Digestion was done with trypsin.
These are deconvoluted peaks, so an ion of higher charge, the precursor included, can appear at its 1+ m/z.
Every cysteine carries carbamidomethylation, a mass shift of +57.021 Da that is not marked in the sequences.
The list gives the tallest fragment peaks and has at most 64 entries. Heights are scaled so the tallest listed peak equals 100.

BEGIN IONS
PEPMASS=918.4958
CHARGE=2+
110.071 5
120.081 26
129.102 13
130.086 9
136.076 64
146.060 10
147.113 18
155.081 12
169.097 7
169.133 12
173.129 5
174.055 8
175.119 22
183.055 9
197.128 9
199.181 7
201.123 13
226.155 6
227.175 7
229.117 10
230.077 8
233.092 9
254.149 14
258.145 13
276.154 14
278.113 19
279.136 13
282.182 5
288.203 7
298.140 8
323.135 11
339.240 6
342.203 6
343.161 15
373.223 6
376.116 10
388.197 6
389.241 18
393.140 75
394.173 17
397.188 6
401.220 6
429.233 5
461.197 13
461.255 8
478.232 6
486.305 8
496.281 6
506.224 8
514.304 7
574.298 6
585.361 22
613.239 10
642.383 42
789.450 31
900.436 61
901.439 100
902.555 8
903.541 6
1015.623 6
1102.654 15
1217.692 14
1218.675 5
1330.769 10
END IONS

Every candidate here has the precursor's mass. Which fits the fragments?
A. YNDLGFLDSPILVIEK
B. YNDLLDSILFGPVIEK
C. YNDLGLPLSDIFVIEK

B fits best. For the b and y ions, the match counts are 7 for A, 13 for B and 7 for C.

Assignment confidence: 99%
Fragment ions:
- 120.08: F immonium
- 129.10: y1-H2O
- 130.09: y1-NH3
- 136.08: Y immonium
- 147.11: y1
- 155.08: int GP
- 169.13: int PV-CO
- 173.13: int SI-CO
- 197.13: int PV
- 199.18: int LL-CO
- 201.12: int SI
- 227.18: int LL
- 229.12: int DL
- 230.08: int ND
- 254.15: int GPV
- 258.15: y2-H2O
- 276.15: y2
- 278.11: b2
- 342.20: int DLL
- 343.16: int NDL
- 376.12: b3-NH3
- 389.24: y3
- 393.14: b3
- 401.22: int FGPV
- 429.23: int LLDS
- 478.23: a4
- 506.22: b4
- 585.36: y5
- 642.38: y6
- 789.45: y7
- 1015.62: y9
- 1102.65: y10
- 1217.69: y11
- 1330.77: y12